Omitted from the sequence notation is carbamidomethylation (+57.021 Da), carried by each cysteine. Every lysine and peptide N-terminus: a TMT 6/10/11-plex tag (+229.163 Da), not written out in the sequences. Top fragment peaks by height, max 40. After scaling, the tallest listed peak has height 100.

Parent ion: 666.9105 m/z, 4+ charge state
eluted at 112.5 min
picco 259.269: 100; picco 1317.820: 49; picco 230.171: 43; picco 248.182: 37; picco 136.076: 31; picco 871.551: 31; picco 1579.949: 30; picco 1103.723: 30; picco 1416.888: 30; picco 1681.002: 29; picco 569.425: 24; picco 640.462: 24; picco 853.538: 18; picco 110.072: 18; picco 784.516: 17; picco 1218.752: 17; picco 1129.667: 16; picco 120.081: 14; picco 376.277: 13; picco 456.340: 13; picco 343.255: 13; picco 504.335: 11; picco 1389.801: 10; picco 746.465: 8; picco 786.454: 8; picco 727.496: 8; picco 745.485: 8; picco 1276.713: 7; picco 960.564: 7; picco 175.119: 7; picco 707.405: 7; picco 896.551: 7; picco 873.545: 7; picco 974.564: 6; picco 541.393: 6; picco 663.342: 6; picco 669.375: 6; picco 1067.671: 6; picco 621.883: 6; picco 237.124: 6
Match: ILLASGSITYVVDKLEQK
How sure: confident
Could also be: none
Monoisotopic mass: 2663.6082 Da
Precursor error: +1.8 ppm
Backbone bonds with an ion: 16 of 17
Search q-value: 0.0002
Fragment ions:
picco 259.269: 100 unassigned; picco 1317.820: 49 y(7); picco 230.171: 43 cleaved tag; picco 248.182: 37 unassigned; picco 136.076: 31 Imm-Y; picco 871.551: 31 b(7); picco 1579.949: 30 y(9); picco 1103.723: 30 y(5); picco 1416.888: 30 y(8); picco 1681.002: 29 y(10); picco 569.425: 24 b(3); picco 640.462: 24 b(4); picco 853.538: 18 b(7)-H2O; picco 110.072: 18 unassigned; picco 784.516: 17 b(6); picco 1218.752: 17 y(6); picco 1129.667: 16 unassigned; picco 120.081: 14 unassigned; picco 376.277: 13 y(1); picco 456.340: 13 b(2); picco 343.255: 13 b(1); picco 504.335: 11 y(2); picco 1389.801: 10 unassigned; picco 746.465: 8 y(4); picco 786.454: 8 unassigned; picco 727.496: 8 b(5); picco 745.485: 8 unassigned; picco 1276.713: 7 unassigned; picco 960.564: 7 y(13)-H2O^2+; picco 175.119: 7 unassigned; picco 707.405: 7 unassigned; picco 896.551: 7 unassigned; picco 873.545: 7 unassigned; picco 974.564: 6 unassigned; picco 541.393: 6 unassigned; picco 663.342: 6 unassigned; picco 669.375: 6 unassigned; picco 1067.671: 6 b(9)-H2O; picco 621.883: 6 unassigned; picco 237.124: 6 unassigned
Probably mixed in: VVIFGAGTAGIGIAEQLR [z=3] - y(1) 175.12, b(3) 541.39, b(5) 745.49, y(7) 786.45, b(7) 873.55

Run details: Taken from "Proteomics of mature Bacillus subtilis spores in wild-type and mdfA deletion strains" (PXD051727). Taxon: Bacillus subtilis PY79. Recorded for this sample: strain: PY79; material: mature spores; extract: high pH reversed-phase peptide fraction; fraction: 8. Peptides were produced with trypsin as the protease. Mass spectrometer: Orbitrap Fusion.